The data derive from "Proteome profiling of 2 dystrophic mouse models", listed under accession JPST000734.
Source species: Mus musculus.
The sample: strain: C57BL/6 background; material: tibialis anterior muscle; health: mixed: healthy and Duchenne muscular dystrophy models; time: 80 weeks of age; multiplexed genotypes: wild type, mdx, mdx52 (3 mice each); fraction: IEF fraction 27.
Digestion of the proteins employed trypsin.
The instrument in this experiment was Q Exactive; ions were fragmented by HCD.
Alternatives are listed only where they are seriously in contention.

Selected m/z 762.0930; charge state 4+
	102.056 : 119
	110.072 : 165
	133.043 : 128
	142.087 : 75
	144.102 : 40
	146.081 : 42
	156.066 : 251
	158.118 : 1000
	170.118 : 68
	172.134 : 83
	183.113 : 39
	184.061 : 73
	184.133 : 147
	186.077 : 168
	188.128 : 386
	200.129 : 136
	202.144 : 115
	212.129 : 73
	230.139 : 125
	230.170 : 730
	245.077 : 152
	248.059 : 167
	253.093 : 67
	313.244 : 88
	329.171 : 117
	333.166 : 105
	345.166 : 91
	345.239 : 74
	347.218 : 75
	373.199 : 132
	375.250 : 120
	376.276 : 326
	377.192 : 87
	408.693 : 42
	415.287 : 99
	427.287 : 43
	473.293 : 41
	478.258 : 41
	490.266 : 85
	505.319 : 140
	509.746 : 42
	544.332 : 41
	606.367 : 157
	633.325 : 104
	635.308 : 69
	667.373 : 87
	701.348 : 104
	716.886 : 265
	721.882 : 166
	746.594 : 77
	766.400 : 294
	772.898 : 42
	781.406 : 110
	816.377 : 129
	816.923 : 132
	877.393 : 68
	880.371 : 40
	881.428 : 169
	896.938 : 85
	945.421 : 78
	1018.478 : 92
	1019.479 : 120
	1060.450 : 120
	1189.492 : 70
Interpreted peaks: 376.276 is y1 +K[TMT6plex]; 505.319 is y2 +E; 606.367 is y3 +T; 766.400 is y4 +C[Carbamidomethyl]; 881.428 is y5 +D; 1018.478 is y6 +H; 509.746 is y6(2+); 716.886 is y8(2+) +GK[TMT6plex]; 478.258 is y8(3+); 781.406 is y9(2+) +E; 816.923 is y10(2+) +A; 896.938 is y11(2+) +C[Carbamidomethyl]; 880.371 is b4; 772.898 is y9-17(2+); 701.348 is b3-64; 816.377 is b4-64; 945.421 is b5-64; 1060.450 is b6-64; 1189.492 is b7-64; 544.332 is EGK[TMT6plex] internal; 667.373 is GK[TMT6plex]HD internal; 102.056 is imm. E; 110.072 is imm. H; 133.043 is imm. C(cam); 230.170 is whole tag
Possible identities: {"[TMT6plex]-M[Oxidation]C[Carbamidomethyl]K[Succinyl]DEDEC[Carbamidomethyl]AEGK[TMT6plex]HDC[Carbamidomethyl]TEK[TMT6plex]": 0.90}
Theoretical neutral mass: 3044.3440 Da
Backbone bonds with an ion: 11 of 17
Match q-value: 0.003
Protein: Fibrillin-1 (Fbn1, Q61554)
Protein's organism: Mus musculus
Measured neutral mass: 3044.343 Da